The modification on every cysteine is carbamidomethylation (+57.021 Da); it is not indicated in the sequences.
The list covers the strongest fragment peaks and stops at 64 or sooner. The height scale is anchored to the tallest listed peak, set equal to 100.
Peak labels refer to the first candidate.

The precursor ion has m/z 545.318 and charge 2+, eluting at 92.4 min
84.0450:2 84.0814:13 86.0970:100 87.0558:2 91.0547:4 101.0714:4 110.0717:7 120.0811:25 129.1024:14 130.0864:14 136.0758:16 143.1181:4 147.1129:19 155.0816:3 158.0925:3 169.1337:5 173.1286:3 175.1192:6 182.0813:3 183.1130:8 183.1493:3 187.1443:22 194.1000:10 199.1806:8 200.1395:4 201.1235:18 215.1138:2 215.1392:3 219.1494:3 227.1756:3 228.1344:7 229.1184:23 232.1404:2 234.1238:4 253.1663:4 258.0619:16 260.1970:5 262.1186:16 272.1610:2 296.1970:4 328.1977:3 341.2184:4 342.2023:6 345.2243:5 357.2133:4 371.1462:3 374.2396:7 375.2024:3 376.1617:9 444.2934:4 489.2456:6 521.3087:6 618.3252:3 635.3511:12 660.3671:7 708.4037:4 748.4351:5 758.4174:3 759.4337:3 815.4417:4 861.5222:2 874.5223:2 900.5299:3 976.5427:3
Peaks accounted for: 86.0970 = immonium L/I | 120.0811 = immonium F | 229.1184 = b2 | 147.1129 = y1 | 201.1235 = a2 | 262.1186 = NF internal | 130.0864 = y1-NH3 | 129.1024 = y1-H2O | 84.0814 = immonium K-NH3 | 635.3511 = y5 | 376.1617 = NFN internal | 199.1806 = LI-CO internal | 374.2396 = y3 | 228.1344 = IN internal | 521.3087 = y4 | 489.2456 = INFN internal | 342.2023 = b3 | 260.1970 = y2 | 748.4351 = y6 | 200.1395 = IN-CO internal | 234.1238 = NF-CO internal | 357.2133 = y3-NH3 | 341.2184 = LIN internal | 375.2024 = INF internal | 618.3252 = y5-NH3 | 227.1756 = LI internal | 976.5427 = y8 | 861.5222 = y7 | 87.0558 = immonium N
Peptide call: IDLINFNIK 99%
Modified residues: none | Matched intensity: 66% | Backbone bonds with an ion: 8 of 8 | Observed mass: 1088.621 Da

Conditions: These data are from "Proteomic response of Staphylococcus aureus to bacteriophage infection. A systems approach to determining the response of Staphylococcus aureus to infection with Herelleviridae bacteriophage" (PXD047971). The sample comes from Staphylococcus aureus. Sample details: strain: SA191REV (sequence type 239); material: cells; medium: LB. The digesting enzyme was trypsin. Spectrometer: Q Exactive HF.